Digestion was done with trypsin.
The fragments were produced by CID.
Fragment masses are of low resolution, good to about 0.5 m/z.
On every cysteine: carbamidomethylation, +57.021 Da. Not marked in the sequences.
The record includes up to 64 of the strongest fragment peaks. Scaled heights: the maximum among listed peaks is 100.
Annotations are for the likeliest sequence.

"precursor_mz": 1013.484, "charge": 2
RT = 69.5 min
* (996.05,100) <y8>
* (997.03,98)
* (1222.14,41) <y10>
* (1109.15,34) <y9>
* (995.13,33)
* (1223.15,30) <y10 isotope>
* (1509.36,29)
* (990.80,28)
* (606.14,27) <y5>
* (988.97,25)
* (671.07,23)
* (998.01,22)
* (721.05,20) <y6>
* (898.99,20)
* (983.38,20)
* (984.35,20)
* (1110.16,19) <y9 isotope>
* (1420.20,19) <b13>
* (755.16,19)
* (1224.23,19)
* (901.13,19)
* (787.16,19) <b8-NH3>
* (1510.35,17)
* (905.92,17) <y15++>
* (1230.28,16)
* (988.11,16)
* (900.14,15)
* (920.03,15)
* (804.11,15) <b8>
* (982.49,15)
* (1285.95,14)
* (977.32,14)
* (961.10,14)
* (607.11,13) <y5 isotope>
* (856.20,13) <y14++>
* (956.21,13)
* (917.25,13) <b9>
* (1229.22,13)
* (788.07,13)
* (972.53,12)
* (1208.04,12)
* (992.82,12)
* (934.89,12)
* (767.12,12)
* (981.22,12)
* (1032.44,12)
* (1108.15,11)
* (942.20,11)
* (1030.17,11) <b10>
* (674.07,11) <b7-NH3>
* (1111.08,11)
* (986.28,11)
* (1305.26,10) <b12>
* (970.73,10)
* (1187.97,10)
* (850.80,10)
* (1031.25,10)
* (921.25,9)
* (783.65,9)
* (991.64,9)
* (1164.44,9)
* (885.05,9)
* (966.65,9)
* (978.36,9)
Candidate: AGSVFDNILICDDPQYAK
ID confidence: probable, 90%
Elemental formula: C89H136N22O30S; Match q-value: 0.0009; Order not shown by the fragments: A1-S3, F5-I8, C11-D12, P14-K18